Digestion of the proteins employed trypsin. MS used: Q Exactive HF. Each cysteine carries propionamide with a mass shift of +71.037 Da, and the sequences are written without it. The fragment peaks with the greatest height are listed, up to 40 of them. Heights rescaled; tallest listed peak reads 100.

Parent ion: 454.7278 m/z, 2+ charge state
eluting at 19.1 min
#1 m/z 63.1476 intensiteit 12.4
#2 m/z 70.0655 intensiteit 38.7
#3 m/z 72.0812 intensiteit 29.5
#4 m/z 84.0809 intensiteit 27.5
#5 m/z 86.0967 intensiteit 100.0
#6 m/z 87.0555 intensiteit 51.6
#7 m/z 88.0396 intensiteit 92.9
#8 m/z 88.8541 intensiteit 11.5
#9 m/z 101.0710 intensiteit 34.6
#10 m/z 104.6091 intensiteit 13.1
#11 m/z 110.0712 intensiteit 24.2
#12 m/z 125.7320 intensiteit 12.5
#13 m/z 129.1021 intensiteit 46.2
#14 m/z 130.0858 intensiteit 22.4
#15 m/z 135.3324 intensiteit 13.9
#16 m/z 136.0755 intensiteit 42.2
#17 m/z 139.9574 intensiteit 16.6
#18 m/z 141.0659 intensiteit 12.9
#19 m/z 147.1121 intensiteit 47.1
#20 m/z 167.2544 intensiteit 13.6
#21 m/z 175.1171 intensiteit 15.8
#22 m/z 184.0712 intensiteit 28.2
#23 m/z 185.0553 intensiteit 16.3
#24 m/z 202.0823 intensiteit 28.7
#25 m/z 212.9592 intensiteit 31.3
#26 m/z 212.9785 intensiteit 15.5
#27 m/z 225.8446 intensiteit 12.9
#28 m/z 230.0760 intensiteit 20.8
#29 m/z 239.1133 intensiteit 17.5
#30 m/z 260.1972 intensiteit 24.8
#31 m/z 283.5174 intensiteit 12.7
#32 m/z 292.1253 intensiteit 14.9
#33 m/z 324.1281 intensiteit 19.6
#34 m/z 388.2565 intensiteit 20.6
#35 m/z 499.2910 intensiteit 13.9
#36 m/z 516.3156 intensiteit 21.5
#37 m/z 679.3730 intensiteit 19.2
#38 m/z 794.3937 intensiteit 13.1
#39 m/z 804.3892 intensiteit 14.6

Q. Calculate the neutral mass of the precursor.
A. Neutral mass: 907.441 Da; formula: (m/z − 1.00728) × 2.

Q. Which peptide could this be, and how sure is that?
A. NDYQQLK [99%]

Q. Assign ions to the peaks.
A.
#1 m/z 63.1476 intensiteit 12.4 ?
#2 m/z 70.0655 intensiteit 38.7 ?
#3 m/z 72.0812 intensiteit 29.5 ?
#4 m/z 84.0809 intensiteit 27.5 immonium K-NH3
#5 m/z 86.0967 intensiteit 100.0 immonium L/I
#6 m/z 87.0555 intensiteit 51.6 a1
#7 m/z 88.0396 intensiteit 92.9 immonium D
#8 m/z 88.8541 intensiteit 11.5 ?
#9 m/z 101.0710 intensiteit 34.6 immonium Q
#10 m/z 104.6091 intensiteit 13.1 ?
#11 m/z 110.0712 intensiteit 24.2 ?
#12 m/z 125.7320 intensiteit 12.5 ?
#13 m/z 129.1021 intensiteit 46.2 y1-H2O
#14 m/z 130.0858 intensiteit 22.4 y1-NH3
#15 m/z 135.3324 intensiteit 13.9 ?
#16 m/z 136.0755 intensiteit 42.2 immonium Y
#17 m/z 139.9574 intensiteit 16.6 ?
#18 m/z 141.0659 intensiteit 12.9 ?
#19 m/z 147.1121 intensiteit 47.1 y1
#20 m/z 167.2544 intensiteit 13.6 ?
#21 m/z 175.1171 intensiteit 15.8 ?
#22 m/z 184.0712 intensiteit 28.2 ?
#23 m/z 185.0553 intensiteit 16.3 ?
#24 m/z 202.0823 intensiteit 28.7 a2
#25 m/z 212.9592 intensiteit 31.3 ?
#26 m/z 212.9785 intensiteit 15.5 ?
#27 m/z 225.8446 intensiteit 12.9 ?
#28 m/z 230.0760 intensiteit 20.8 b2
#29 m/z 239.1133 intensiteit 17.5 ?
#30 m/z 260.1972 intensiteit 24.8 y2
#31 m/z 283.5174 intensiteit 12.7 ?
#32 m/z 292.1253 intensiteit 14.9 internal YQ
#33 m/z 324.1281 intensiteit 19.6 ?
#34 m/z 388.2565 intensiteit 20.6 y3
#35 m/z 499.2910 intensiteit 13.9 y4-NH3
#36 m/z 516.3156 intensiteit 21.5 y4
#37 m/z 679.3730 intensiteit 19.2 y5
#38 m/z 794.3937 intensiteit 13.1 y6
#39 m/z 804.3892 intensiteit 14.6 ?

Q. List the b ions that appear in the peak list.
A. b2.

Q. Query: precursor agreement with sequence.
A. Error +1.2 ppm vs. calculated m/z 454.7272.

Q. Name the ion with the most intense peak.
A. The annotation at m/z 86.0967 is immonium L/I, which stands for the immonium ion of leucine or isoleucine.